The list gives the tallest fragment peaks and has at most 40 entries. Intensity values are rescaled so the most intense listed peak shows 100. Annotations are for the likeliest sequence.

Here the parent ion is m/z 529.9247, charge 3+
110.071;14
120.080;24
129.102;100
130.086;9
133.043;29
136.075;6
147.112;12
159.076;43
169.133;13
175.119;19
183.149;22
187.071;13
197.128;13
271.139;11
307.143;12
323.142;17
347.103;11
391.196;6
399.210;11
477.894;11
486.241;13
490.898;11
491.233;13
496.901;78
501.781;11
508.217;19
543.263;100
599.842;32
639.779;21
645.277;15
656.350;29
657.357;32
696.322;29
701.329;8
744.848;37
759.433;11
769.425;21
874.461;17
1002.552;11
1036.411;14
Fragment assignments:
147.112 → y1+
307.143 → y2+
508.217 → y4+
645.277 → y5+
323.142 → y5++
1036.411 → y8+
639.779 → y9++
696.322 → y10++
744.848 → y11++
496.901 → y11+++
197.128 → b2+
129.102 → y1-H2O+
130.086 → y1-NH3+
169.133 → a2+
110.071 → H immonium
120.080 → F immonium
133.043 → C(cam) immonium
Rank 1: VPLK[+114.0429]EFDHSNC[+57.0215]K
Confidence: 99%
Formula: C68H106N20O22S
Precursor error: +0.7 ppm
Share of listed intensity explained: 50%
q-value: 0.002
Order taken from the database: E5-D7, S9-N10

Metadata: Sample species: Mus musculus. Sample conditions: material: macrophages; treatment: interleukin-4; extract: K-ε-GG ubiquitin remnant peptide enrichment. Digestion of the proteins employed trypsin. Spectra were recorded on Q Exactive using HCD fragmentation.